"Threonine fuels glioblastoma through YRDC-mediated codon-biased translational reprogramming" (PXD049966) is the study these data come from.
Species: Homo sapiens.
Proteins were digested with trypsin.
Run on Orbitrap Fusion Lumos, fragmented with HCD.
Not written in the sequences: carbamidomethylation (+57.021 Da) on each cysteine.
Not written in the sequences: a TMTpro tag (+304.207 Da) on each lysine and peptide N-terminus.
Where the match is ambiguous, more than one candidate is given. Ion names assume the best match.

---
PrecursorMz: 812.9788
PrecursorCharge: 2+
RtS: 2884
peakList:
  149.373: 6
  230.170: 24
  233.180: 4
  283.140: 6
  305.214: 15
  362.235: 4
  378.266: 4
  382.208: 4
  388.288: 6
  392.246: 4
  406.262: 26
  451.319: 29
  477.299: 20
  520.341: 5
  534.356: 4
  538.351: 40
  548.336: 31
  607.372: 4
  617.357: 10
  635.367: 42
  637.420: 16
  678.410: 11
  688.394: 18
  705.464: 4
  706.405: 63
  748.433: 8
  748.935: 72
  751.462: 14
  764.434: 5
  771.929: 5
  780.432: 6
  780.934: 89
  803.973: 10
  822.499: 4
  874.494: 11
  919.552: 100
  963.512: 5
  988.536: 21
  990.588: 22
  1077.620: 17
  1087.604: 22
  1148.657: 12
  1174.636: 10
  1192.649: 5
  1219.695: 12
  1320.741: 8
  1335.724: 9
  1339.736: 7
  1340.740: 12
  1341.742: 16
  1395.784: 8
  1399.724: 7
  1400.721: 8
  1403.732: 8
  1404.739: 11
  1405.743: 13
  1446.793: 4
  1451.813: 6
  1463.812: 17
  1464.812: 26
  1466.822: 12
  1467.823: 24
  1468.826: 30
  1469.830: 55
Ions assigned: y1 (451.319) | y2 (538.351) | y3 (637.420) | y4 (751.462) | y5 (822.499) | y6 (919.552) | y7 (990.588) | y8 (1077.620) | y9 (1148.657) | y10 (1219.695) | b1 (406.262) | b2 (477.299) | b3 (548.336) | b4 (635.367) | b5 (706.405) | b7 (874.494) | b8 (988.536) | b9 (1087.604) | b10 (1174.636) | b4-H2O (617.357) | b5-H2O (688.394) | a1 (378.266) | a3 (520.341) | a4 (607.372) | a5 (678.410) | precursor-H2O 2+ (803.973) | PAN internal (283.140) | PANV internal (382.208) | whole tag (305.214)
Potential peptides: {"TAASAPANVSK": "99%"}
Mods: only the fixed ones
Chemical formula: C58[13C]14H123N15[15N]4O22
Bond coverage: 10 of 10
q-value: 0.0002
Protein's organism: Homo sapiens
Measured neutral mass: 1623.943 Da